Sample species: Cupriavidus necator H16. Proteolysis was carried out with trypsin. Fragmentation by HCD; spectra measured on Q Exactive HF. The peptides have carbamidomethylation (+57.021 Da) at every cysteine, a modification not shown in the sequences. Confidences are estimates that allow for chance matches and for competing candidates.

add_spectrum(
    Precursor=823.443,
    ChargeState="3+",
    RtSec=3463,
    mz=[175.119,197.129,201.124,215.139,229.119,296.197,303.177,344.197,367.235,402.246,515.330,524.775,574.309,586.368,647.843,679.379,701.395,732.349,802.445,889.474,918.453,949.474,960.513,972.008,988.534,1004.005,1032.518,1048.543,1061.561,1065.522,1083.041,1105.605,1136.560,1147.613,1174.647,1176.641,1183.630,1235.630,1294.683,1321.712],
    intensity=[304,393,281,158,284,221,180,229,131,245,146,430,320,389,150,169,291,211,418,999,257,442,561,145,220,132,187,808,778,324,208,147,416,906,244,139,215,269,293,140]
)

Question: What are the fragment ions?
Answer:
* 175.12 = y1
* 303.18 = y2
* 402.25 = y3
* 515.33 = y4
* 586.37 = y5
* 701.40 = y6
* 802.45 = y7
* 889.47 = y8
* 960.51 = y9
* 1061.56 = y10
* 1174.65 = y11
* 1321.71 = y12
* 949.47 = b9
* 1048.54 = b10
* 524.78 = b10²⁺
* 1147.61 = b11
* 574.31 = b11²⁺
* 1294.68 = b12
* 647.84 = b12²⁺
* 197.13 = int. LT-H2O
* 201.12 = int. VE-CO
* 215.14 = int. LT
* 229.12 = int. VE

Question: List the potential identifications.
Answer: ALAAEHQVEVVFLTASTDALVQR
Est. probability: 0.99

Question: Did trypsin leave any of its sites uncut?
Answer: None present.

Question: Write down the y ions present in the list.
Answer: y1, y2, y3, y4, y5, y6, y7, y8, y9, y10, y11 and y12.

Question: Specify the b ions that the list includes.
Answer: b9, b10, b11 and b12.

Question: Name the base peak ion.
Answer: m/z 889.474, ion y8, the last 8 residues (STDALVQR), charge 1+.